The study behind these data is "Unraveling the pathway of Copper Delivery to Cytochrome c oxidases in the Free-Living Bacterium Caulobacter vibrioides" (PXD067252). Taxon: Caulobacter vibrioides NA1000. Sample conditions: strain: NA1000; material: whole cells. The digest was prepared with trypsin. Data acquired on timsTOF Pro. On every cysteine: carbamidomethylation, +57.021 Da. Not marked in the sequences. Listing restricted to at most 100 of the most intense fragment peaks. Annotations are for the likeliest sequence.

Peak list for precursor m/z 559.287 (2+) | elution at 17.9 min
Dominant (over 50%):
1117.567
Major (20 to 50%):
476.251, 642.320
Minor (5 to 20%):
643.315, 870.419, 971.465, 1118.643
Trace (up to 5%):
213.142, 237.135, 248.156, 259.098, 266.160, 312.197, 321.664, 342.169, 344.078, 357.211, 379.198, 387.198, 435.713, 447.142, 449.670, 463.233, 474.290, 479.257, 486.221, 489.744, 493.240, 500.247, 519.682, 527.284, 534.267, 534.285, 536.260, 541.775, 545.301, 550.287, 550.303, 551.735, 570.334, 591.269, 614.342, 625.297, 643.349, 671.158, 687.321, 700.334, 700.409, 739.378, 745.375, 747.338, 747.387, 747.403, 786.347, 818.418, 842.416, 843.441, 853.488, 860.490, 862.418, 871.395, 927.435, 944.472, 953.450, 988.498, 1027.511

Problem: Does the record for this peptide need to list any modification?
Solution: No, there is none to report.

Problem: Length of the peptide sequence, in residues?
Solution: The peptide has 10 residues.

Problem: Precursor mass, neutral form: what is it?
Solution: Evaluating 2 × (m/z − 1.00728) gives 1116.559 Da.

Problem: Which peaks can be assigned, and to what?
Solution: y2 (248.156) | y3 (379.198) | y4 (476.251) | y5 (591.269) | y6 (747.387) | y7 (862.418) | b5 (527.284) | b6 (642.320) | b6 2+ (321.664) | b7 (739.378) | b8 (870.419) | b8 2+ (435.713) | b9 (971.465) | b6-NH3 (625.297) | b9-H2O (953.450) | a8 (842.416) | precursor-H2O 2+ (550.287) | precursor (1117.567) | int IDRD (500.247)

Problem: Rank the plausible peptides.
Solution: AAIDRDPMTK (near certain)

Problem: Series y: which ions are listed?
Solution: y2, y3, y4, y5, y6 and y7.